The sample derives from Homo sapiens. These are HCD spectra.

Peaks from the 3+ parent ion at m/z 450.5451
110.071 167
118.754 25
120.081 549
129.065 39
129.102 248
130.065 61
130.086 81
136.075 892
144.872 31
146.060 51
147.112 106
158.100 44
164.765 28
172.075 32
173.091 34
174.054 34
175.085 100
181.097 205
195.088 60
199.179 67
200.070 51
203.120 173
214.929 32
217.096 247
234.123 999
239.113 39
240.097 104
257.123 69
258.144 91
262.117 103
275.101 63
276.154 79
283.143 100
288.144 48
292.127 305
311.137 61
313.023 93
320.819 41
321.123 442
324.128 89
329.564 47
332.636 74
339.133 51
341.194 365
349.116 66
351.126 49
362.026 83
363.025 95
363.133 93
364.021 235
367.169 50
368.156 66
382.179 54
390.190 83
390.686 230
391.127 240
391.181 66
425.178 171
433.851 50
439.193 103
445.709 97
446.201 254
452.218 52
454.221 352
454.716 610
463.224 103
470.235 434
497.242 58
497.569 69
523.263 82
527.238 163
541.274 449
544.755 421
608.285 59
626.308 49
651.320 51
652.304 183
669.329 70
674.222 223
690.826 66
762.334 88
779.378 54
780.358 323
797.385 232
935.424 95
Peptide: NFYQQQAEGHK
Match probability: 0.99
Also possible: none
Theoretical neutral mass: 1348.6160 Da | Precursor error: -1.9 ppm | Explained intensity: 63% | Backbone bonds with an ion: 8 of 10 | Neutral mass: 1348.613 Da | Residues whose order the peaks leave open: N1-F2, G9-H10
Peak labels: immonium H (110.071), immonium F (120.081), y(1)-H2O (129.102), y(1)-NH3 (130.086), immonium Y (136.075), y(1) (147.112), GH internal (195.088), a(2) (234.123), QQ internal (257.123), b(2) (262.117), FY-CO internal (283.143), YQ internal (292.127), FY internal (311.137), EGH internal (324.128), y(3) (341.194), y(7)-H2O++ (390.190), y(7)-NH3++ (390.686), b(3) (425.178), FYQ internal (439.193), y(4)-H2O (452.218), y(8)-H2O++ (454.221), y(8)-NH3++ (454.716), y(8)++ (463.224), y(4) (470.235), y(5)-H2O (523.263), y(5) (541.274), y(9)++ (544.755), y(6)-H2O (651.320), y(6)-NH3 (652.304), y(6) (669.329), y(7)-H2O (779.378), y(7)-NH3 (780.358), y(7) (797.385)